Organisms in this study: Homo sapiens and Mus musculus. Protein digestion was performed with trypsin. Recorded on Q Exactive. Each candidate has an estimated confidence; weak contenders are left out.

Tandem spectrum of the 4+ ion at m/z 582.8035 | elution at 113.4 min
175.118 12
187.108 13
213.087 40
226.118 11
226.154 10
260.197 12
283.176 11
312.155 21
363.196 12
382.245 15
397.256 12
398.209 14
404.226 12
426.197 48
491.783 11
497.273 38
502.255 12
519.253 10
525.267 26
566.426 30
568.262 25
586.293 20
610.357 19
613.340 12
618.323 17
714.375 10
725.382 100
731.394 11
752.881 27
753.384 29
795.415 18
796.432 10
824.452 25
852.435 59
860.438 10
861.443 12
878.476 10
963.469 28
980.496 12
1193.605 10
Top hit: GPKVDIDVPDVNVQGPDWHLK (firm, 99%)
Modifications: none
Theoretical neutral mass: 2327.1910 Da
Precursor error: -2.6 ppm
Intensity explained: 72%
Bond coverage: 12 of 20
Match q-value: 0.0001
Organism: Homo sapiens
Precursor neutral mass: 2327.185 Da
Order taken from the database: G1-K3, P9-V11, N12-V13, P16-W18, L20-K21
What each peak is: 213.087 [internal PD], 226.154 [internal PK], 260.197 [y2], 283.176 [b3], 312.155 [internal DVP], 363.196 [b7++], 382.245 [b4], 397.256 [y3], 398.209 [y6++], 426.197 [internal PDVN], 497.273 [b5], 502.255 [y13+++], 525.267 [internal PDVNV], 610.357 [b6], 725.382 [b7], 752.881 [y13++], 753.384 [y13++ 13C], 795.415 [y6], 824.452 [b8], 852.435 [y7], 963.469 [y8-NH3], 980.496 [y8], 1193.605 [y10]